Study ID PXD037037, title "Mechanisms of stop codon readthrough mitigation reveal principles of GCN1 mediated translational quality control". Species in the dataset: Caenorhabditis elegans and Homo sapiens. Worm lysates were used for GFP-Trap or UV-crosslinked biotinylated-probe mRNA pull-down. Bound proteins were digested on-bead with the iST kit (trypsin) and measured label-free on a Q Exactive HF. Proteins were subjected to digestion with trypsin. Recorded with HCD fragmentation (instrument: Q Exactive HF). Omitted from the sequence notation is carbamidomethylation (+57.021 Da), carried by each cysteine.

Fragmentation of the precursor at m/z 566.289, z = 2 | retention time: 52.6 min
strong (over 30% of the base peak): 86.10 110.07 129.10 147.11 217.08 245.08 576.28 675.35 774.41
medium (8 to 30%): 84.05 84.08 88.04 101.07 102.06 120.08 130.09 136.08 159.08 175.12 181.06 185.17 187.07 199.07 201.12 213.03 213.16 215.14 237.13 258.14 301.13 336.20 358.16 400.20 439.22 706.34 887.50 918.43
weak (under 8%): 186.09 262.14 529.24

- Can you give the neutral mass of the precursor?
  1130.563 Da = 2 × (m/z − 1.00728).

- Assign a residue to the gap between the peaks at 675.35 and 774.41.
  Measured gap 99.06 versus residue mass 99.07: a match to valine (V).

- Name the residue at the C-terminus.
  Lysine, K.

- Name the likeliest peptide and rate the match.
  1) DELVVHYEK [99%]

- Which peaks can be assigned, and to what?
  * 245.08 = b2
* 86.10 = Imm-L/I
* 217.08 = a2
* 110.07 = Imm-H
* 147.11 = y1
* 129.10 = y1-H2O
* 576.28 = y4
* 675.35 = y5
* 774.41 = y6
* 358.16 = b3
* 439.22 = y3
* 84.08 = Imm-K-NH3
* 185.17 = internal-LV-CO
* 130.09 = y1-NH3
* 102.06 = Imm-E
* 336.20 = internal-VVH
* 136.08 = Imm-Y
* 301.13 = internal-HY
* 887.50 = y7
* 237.13 = internal-VH
* 400.20 = internal-VHY
* 84.05 = Imm-E-H2O
* 213.16 = internal-LV
* 88.04 = a1
* 258.14 = y2-H2O
* 529.24 = internal-VHYE

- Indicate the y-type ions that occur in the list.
  y1, y3, y4, y5, y6 and y7.

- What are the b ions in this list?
  b2 and b3.

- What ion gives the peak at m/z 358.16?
  The peak at m/z 358.16 belongs to b3, i.e. the first 3 residues (DEL), charge 1+.